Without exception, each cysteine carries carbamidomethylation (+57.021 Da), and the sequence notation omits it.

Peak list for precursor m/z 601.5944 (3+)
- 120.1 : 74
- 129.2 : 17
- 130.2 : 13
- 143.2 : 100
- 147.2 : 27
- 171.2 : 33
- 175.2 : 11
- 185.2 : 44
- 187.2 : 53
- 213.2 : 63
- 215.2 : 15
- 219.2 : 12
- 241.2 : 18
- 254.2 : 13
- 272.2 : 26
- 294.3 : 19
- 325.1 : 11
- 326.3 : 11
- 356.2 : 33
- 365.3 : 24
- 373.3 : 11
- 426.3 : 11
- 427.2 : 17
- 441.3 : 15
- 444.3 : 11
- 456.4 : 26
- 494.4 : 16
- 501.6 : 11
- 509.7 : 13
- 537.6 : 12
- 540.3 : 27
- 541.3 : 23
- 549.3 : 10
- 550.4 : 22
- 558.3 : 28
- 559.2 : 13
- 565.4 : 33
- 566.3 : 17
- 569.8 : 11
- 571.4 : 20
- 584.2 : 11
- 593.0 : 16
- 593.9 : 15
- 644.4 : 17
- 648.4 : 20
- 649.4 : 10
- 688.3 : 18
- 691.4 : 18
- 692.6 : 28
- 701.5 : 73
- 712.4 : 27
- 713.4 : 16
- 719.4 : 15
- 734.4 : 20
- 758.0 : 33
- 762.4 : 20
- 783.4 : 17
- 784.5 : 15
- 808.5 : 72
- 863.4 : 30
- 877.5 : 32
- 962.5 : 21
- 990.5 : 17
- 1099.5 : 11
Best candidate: QEDANFSNNAM[Oxidation]AEAFK
Confidence: 0.99
Formula: C75H111N21O29S
Calculated monoisotopic mass: 1801.7577 Da
Precursor error: +2.0 ppm
Bond coverage: 10 of 15
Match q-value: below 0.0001
Observed mass: 1801.761 Da
Order not shown by the fragments: Q1-D3, F6-N9
Fragment assignments:
| m/z | ion |
|---|---|
| 120.1 | F immonium |
| 129.2 | y1-H2O |
| 147.2 | y1 |
| 187.2 | b3(2+) |
| 294.3 | y2 |
| 365.3 | y3 |
| 373.3 | b3 |
| 426.3 | b4-H2O |
| 427.2 | b4-NH3 |
| 444.3 | b4 |
| 494.4 | y4 |
| 540.3 | b5-H2O |
| 558.3 | b5 |
| 559.2 | b5 iso1 |
| 565.4 | y5 |
| 688.3 | b6-NH3 |
| 712.4 | y6 |
| 713.4 | y6 iso1 |
| 783.4 | y7 |

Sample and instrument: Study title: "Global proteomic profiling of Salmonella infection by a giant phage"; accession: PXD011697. Sample source (organism): Salmonella phage SPN3US. Sample conditions: material: cells; medium: M9CA medium with glucose. enzyme=trypsin. Source instrument: Orbitrap Fusion Lumos. Fragment m/z values are accurate only to about 0.5.